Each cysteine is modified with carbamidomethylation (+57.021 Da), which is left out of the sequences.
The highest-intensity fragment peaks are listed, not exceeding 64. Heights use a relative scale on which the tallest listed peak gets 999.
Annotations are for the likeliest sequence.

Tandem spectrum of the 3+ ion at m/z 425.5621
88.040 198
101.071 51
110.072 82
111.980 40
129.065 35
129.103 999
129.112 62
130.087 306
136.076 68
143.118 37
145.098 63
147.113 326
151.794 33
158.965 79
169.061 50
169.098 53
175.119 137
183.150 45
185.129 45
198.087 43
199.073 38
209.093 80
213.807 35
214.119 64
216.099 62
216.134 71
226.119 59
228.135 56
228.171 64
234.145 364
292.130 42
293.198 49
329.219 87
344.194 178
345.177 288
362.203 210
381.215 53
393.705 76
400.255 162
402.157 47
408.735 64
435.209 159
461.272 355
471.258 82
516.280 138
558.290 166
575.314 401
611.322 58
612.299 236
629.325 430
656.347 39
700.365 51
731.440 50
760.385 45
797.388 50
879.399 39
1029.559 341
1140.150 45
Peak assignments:
- y1, 147.113
- y2, 234.145
- y3, 362.203
- y4, 461.272
- y5, 575.314
- b2, 228.171
- b3, 329.219
- b4, 400.255
- b6, 629.325
- b7, 700.365
- y1-H2O, 129.103
- y1-NH3, 130.087
- y2-H2O, 216.134
- y3-H2O, 344.194
- y3-NH3, 345.177
- y5-NH3, 558.290
- b6-NH3, 612.299
- internal QS-H2O, 198.087
- internal NV, 214.119
- internal QS, 216.099
- internal VQ, 228.135
- immonium D, 88.040
- immonium Q, 101.071
ID: KVTADNANVQSK [secure, 99%]
Modified residues: none
Formula: C52H91N17O20
Calculated monoisotopic mass: 1273.6626 Da
Precursor error: +1.4 ppm
Intensity explained: 68%
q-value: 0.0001
Observed mass: 1273.664 Da
Order not fixed by the main ion series: K1-V2, D5-N6

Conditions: The biological source of the sample is Verticillium dahliae JR2. Experimental condition: strain: JR2; material: mycelium; medium: potato dextrose medium; time: 72 h growth; extract: GFP-Trap affinity pull-down. Cleavage enzyme: trypsin. Analysis was carried out on Q Exactive HF. Peaks come from MaxQuant's processed lists, in which most multiply charged fragments are given as 1+.